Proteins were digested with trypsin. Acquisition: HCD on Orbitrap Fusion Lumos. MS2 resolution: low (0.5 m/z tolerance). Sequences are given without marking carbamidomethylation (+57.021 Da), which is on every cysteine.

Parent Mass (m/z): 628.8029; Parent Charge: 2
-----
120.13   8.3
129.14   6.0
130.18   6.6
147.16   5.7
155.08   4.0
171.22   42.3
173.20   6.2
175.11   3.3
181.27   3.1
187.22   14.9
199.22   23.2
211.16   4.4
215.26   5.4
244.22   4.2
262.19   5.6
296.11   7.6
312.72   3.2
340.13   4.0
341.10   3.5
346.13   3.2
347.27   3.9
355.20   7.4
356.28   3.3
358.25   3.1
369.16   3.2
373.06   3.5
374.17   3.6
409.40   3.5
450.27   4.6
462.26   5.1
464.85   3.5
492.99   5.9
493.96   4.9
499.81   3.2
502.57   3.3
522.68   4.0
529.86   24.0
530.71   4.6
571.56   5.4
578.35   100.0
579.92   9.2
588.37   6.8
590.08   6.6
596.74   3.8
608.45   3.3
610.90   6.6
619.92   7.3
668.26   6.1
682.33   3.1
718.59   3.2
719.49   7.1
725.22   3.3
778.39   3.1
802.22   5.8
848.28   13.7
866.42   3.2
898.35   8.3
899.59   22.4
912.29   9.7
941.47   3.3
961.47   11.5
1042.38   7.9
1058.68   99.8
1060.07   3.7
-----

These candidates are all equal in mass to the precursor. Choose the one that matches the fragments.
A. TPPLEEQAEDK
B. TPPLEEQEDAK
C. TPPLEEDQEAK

Candidate A.

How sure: almost certain
Labelled peaks: 129.14 y1-H2O, 130.18 y1-NH3, 147.16 y1, 171.22 a2, 199.22 b2, 244.22 y2-H2O, 262.19 y2, 296.11 b3, 374.17 y3-NH3, 409.40 b4, 462.26 y4, 529.86 y9^2+, 578.35 y10^2+, 778.39 b7-NH3, 848.28 y7, 866.42 b8, 961.47 y8, 1058.68 y9